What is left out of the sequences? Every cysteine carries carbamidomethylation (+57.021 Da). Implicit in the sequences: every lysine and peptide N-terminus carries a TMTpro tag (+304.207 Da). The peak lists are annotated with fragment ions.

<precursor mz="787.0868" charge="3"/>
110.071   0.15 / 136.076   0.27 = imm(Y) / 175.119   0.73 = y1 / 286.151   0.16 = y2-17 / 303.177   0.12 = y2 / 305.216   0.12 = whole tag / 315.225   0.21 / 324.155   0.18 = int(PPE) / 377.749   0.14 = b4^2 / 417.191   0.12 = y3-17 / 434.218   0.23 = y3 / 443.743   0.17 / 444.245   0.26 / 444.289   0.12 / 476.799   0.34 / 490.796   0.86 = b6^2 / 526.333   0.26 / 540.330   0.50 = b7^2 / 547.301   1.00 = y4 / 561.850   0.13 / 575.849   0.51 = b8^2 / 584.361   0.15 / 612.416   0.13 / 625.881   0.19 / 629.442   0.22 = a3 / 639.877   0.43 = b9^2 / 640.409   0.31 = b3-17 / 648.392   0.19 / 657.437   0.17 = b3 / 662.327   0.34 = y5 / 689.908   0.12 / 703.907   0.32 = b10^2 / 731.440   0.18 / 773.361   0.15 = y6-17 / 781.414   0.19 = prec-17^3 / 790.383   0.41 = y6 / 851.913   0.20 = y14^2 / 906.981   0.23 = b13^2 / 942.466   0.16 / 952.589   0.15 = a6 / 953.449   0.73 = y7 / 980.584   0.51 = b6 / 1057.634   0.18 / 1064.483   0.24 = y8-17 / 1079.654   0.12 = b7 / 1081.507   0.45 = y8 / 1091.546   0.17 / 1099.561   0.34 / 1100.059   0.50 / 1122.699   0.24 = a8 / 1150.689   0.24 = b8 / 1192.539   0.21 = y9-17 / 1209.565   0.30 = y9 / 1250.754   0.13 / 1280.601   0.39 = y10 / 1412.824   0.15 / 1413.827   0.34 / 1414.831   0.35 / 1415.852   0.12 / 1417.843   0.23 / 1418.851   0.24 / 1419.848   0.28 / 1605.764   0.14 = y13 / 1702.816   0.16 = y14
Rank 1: RPVPPEVAQQYQDIMQR, 99%
PTMs: only the fixed ones | Chemical formula: C97[13C]7H168N28[15N]2O30S | Explained intensity: 67% | Cleavages seen: 13 of 16 | Protein match: Coiled-coil and C2 domain-containing protein 1A (CC2D1A, Q6P1N0) | Taxon: Homo sapiens | Neutral mass: 2358.239 Da | Residues whose order the peaks leave open: R1-V3, P5-E6

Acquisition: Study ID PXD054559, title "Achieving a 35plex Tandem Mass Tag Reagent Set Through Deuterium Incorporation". The analysed material came from Homo sapiens. The sample: material: cells. Digestion: trypsin. MS/MS fragmentation: HCD.